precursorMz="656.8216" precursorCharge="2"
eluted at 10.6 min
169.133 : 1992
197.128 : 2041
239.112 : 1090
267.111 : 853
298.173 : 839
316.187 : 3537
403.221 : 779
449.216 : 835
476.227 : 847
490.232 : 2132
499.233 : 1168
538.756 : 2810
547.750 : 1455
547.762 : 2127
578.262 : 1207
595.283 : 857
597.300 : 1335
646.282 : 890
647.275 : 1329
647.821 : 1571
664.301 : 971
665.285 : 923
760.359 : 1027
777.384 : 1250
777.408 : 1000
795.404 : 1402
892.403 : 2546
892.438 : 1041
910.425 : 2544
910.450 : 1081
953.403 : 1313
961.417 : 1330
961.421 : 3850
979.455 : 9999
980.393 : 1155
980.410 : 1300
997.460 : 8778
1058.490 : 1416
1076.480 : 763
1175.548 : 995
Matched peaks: 169.13 (internal PV-CO), 197.13 (internal PV), 239.11 (internal HT), 267.11 (internal EH), 298.17 (y3-H2O), 316.19 (y3), 403.22 (y4), 476.23 (b4-H2O), 490.23 (b9-H2O(2+)), 499.23 (b9(2+)), 538.76 (b10-H2O(2+)), 547.76 (b10(2+)), 578.26 (b5-NH3), 595.28 (b5), 597.30 (b11(2+)), 647.82 (precursor-H2O(2+)), 664.30 (b6-H2O), 665.29 (b6-NH3), 777.38 (b7-H2O), 795.40 (b7), 892.40 (b8-H2O), 910.43 (b8), 979.46 (b9-H2O), 997.46 (b9), 1175.55 (b11-H2O)
Top hit: QVEHTSLDSPVT
Assignment confidence: 0.99
Alternatives: none found
Molecular formula: C55H89N15O22 | Theoretical neutral mass: 1311.6307 Da | Precursor error: -1.5 ppm | Taxon: Homo sapiens | Measured neutral mass: 1311.629 Da | Order taken from the database: Q1-T5, S6-L7

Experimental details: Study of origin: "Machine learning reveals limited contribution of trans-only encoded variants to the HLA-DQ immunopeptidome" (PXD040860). Sample species: Homo sapiens. Recorded for this sample: run type: fraction series; strain: IHW09060; material: HLA-homozygous B lymphoblastoid cells; medium: RPMI with 15% fetal bovine serum and sodium pyruvate; extract: HLA-DQ-bound peptides (SPVL3 antibody affinity eluate); fraction: RP-HPLC fraction 17. Digestion protocol: none (no protease). The spectra were recorded on TripleTOF 5600.